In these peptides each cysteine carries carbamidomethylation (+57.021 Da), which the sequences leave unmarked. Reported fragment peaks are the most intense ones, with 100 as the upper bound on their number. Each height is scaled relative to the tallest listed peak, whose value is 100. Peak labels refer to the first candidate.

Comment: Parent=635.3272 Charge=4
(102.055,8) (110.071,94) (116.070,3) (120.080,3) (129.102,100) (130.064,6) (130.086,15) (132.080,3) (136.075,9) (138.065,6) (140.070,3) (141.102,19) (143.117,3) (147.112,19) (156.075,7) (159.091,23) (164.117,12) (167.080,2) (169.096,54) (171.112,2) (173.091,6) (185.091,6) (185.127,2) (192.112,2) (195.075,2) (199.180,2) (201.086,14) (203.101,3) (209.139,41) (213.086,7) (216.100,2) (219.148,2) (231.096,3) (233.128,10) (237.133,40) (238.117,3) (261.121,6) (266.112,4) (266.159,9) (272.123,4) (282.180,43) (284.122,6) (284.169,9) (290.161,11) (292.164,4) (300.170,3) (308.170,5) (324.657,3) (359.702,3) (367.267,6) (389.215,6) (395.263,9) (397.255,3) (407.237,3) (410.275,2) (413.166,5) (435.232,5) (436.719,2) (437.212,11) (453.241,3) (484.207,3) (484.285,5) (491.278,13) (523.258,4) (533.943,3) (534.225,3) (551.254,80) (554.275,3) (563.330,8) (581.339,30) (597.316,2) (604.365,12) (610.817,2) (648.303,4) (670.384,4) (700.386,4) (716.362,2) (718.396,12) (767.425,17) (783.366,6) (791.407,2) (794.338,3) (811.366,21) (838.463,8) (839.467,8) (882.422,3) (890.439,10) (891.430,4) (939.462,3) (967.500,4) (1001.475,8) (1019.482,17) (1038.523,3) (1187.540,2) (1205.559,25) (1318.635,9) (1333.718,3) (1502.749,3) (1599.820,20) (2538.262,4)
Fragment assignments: y(1) +K 147.112; y(2) +H 284.169; y(3) +L 397.255; y(4) +S 484.285; y(5) +P 581.339; y(6) +H 718.396; y(6)^2 359.702; y(8) +GD 890.439; y(9) +E 1019.482; y(10) +W 1205.559; y(11) +I 1318.635; y(12)^2 +I 716.362; y(13) +A 1502.749; y(14) +P 1599.820; y(14)^3 533.943; b(2) +HV 237.133; b(3) +A 308.170; b(4) +E 437.212; b(5) +N 551.254; b(6) +P 648.303; b(6)^2 324.657; b(7) +Y 811.366; b(8) +K 939.462; b(10)^2 +PA 554.275; b(11)^2 +I 610.817; b(12) +I 1333.718; y(1)-H2O 129.102; y(1)-NH3 130.086; y(2)-H2O 266.159; y(5)-H2O 563.330; y(6)-H2O 700.386; y(8)-H2O^2 436.719; y(9)-H2O 1001.475; y(10)-H2O 1187.540; y(14)-H2O^2 791.407; b(3)-H2O 290.161; b(5)-NH3 534.225; b(7)-NH3 794.338; a(2) 209.139; a(5) 523.258; p 2538.262; internal PA-CO 141.102; internal VA-CO 143.117; internal PS-H2O 167.080; internal PA 169.096; internal VA 171.112; internal AE-CO 173.091; internal PS 185.091; internal AI 185.127; internal AE 201.086; internal PY-CO 233.128; internal PY 261.121; internal PAI 282.180; internal YK 292.164; internal IW 300.170; internal PYK 389.215; internal PAII 395.263; internal KPAI 410.275; internal HPSL 435.232; internal PYKPAI 670.384; Imm-E 102.055; Imm-H 110.071; Imm-Y 136.075; Imm-W 159.091
Peptide candidates: {"HVAENPYKPAIIWEGDHPSLHK": "99%"}
Formula: C117H172N32O32
Error: -0.7 ppm
Share of listed intensity explained: 83%
Backbone bonds with an ion: 19 of 21
Neutral mass: 2537.280 Da
Order not shown by the fragments: H1-V2, G15-D16

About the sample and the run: Proteins were digested with trypsin. For these measurements the instrument was Q Exactive. Fragments with a clear isotope pattern were recalculated as singly charged ions.